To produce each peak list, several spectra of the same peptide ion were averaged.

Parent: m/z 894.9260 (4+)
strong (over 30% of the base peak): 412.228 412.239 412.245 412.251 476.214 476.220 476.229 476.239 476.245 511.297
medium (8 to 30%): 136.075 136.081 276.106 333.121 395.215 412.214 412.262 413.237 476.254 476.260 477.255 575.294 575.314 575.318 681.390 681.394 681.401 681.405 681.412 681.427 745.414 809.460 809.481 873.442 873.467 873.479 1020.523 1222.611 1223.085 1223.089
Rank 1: EGDRFRFPGGGTM(ox)FPNGVGAYVDLM(ox)QGLVPGM(ox)R
Assignment confidence: 0.60
Annotation:
412.23  y4-CH4SO
476.23  y4
511.30  y5-CH4SO
575.29  y5
1222.61  b23 2+
136.08  Y immonium
681.41  y7-CH4SO
745.41  y7
809.46  y8-CH4SO
873.47  y8
1020.52  y9

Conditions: Sample organism: Zea mays. Dissociation method: CID.